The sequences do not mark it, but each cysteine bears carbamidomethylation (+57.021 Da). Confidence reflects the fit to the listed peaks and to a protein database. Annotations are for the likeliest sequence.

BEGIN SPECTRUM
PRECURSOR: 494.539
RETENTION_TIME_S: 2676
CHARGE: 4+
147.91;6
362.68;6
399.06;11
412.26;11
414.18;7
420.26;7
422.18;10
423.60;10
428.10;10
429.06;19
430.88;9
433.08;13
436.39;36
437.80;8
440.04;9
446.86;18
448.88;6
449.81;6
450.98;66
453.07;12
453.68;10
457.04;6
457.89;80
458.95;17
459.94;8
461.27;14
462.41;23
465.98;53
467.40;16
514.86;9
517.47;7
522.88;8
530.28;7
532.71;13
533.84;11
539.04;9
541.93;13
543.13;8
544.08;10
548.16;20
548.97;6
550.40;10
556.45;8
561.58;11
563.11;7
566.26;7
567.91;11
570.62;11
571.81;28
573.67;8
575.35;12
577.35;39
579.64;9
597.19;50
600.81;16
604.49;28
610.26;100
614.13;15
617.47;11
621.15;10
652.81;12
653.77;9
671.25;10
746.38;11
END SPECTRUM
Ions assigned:
| m/z | ion |
|---|---|
| 610.26 | b17+++ |
| 597.19 | y16+++ or b12-H2O++ |
| 577.35 | b16+++ |
| 541.93 | b10++ |
| 652.81 | y12++ |
| 617.47 | y11++ |
| 570.62 | b11++ |
| 671.25 | b6 |
| 414.18 | b4 |
| 147.91 | y1 |
First choice: DAAREKALKVGAKKVYVE [99%]
Modified residues: none; Chemical formula: C88H151N25O26; Cleavages seen: 7 of 17; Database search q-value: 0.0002; Precursor neutral mass: 1974.127 Da

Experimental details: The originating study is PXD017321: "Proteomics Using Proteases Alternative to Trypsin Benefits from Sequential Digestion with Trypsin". The sample was sourced from Schizosaccharomyces pombe OY26. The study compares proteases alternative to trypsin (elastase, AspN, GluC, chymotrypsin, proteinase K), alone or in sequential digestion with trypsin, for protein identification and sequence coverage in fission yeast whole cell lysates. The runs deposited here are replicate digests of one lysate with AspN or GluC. Conditions of this sample: strain: oy26; material: whole cell lysate; extract: in-gel digest with AspN. Enzyme: Asp-N. MS2 spectra: CID, acquired on LTQ Orbitrap Elite. MS2 resolution: low (0.5 m/z tolerance).